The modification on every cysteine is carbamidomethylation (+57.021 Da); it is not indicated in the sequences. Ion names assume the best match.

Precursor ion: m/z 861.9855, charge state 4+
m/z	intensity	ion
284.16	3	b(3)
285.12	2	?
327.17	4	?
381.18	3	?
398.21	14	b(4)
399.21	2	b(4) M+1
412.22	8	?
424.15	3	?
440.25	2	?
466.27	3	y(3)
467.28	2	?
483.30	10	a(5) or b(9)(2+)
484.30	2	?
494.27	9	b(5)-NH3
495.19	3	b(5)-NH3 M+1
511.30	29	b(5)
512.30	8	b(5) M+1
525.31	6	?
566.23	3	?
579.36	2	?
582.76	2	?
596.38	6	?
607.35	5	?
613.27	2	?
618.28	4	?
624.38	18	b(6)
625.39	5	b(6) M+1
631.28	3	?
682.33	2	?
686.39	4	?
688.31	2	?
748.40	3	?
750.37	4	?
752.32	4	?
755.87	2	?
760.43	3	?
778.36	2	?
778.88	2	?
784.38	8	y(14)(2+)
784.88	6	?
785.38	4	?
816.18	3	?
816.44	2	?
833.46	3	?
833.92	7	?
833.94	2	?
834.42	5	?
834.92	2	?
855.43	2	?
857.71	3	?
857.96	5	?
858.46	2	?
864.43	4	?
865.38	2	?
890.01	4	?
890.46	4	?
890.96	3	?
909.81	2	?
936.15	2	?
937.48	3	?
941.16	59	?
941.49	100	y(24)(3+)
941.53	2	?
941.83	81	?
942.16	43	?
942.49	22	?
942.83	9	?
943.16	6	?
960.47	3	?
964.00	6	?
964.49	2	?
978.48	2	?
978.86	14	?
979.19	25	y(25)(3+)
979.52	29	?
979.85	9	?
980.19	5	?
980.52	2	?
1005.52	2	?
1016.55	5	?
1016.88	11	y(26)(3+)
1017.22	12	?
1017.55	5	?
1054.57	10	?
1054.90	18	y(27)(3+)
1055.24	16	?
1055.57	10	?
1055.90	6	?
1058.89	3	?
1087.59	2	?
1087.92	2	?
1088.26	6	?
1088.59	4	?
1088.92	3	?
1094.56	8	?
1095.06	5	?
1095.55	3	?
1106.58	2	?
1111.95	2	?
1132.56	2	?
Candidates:
1. LAVNLIPFPRLHFFLVGFAPLTSRGSQQYR, probability 0.99
Molecular formula: C164H250N44O38; Calculated monoisotopic mass: 3443.8983 Da; Intensity explained: 32%; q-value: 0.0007; Neutral mass: 3443.913 Da; Residues the ladder does not order: L1-V3, P7-V16, G17-Q27, Q28-R30

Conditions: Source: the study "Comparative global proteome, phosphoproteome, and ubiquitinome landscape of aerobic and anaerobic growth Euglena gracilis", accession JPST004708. Taxon: Euglena gracilis. Recorded for this sample: strain: NIES-48; material: cells; treatment: aerobic; medium: nitrogen-free modified Cramer-Myers medium pH 3.5; extract: K-epsilon-GG ubiquitin remnant peptide enrichment; method: timsTOF HT, 60 min gradient, DDA. Protein cleavage by trypsin. Fragment tolerance: 0.5 m/z.